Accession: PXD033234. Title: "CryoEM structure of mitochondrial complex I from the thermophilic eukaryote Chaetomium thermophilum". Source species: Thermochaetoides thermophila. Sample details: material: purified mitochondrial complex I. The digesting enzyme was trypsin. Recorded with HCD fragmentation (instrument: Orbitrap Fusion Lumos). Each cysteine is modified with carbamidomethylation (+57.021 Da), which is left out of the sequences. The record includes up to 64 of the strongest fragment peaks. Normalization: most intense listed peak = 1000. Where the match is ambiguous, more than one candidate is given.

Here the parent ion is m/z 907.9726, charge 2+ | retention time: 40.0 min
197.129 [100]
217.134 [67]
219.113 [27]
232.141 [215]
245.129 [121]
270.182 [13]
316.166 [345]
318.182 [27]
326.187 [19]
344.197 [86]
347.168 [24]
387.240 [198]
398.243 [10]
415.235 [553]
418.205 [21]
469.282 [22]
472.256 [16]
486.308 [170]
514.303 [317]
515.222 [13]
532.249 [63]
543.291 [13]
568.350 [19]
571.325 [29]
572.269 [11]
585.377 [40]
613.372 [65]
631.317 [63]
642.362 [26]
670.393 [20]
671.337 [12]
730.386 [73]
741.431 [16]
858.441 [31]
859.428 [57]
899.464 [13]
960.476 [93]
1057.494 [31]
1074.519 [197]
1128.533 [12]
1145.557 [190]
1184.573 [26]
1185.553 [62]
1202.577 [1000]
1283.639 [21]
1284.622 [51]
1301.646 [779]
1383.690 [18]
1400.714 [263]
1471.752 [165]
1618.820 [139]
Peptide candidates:
1) VPFAVVGANTEVVNADGR, almost certain, 99%
Formula: C79H127N23O26 | Monoisotopic mass: 1813.9323 Da | Mass error: -0.9 ppm | Intensity explained: 98% | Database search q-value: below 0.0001 | Organism: Chaetomium thermophilum | Order not fixed by the main ion series: G17-R18
Fragment assignments: b(2) = 197.129; internal-PF-CO = 217.134; internal-FA = 219.113; y(2) = 232.141; internal-PF = 245.129; internal-AVV = 270.182; internal-PFA = 316.166; internal-FAV = 318.182; b(3)-H2O = 326.187; b(3) = 344.197; y(3) = 347.168; a(4) = 387.240; b(4) = 415.235; y(4) = 418.205; a(5) = 486.308; b(5) = 514.303; y(5)-NH3 = 515.222; y(5) = 532.249; internal-PFAVVG = 571.325; a(6) = 585.377; b(6) = 613.372; y(6) = 631.317; b(7) = 670.393; y(7) = 730.386; b(8) = 741.431; y(17)++ = 858.441; y(8) = 859.428; precursor-NH3++ = 899.464; y(9) = 960.476; y(10)-NH3 = 1057.494; y(10) = 1074.519; y(11)-NH3 = 1128.533; y(11) = 1145.557; y(12)-H2O = 1184.573; y(12)-NH3 = 1185.553; y(12) = 1202.577; y(13)-H2O = 1283.639; y(13)-NH3 = 1284.622; y(13) = 1301.646; y(14)-NH3 = 1383.690; y(14) = 1400.714; y(15) = 1471.752; y(16) = 1618.820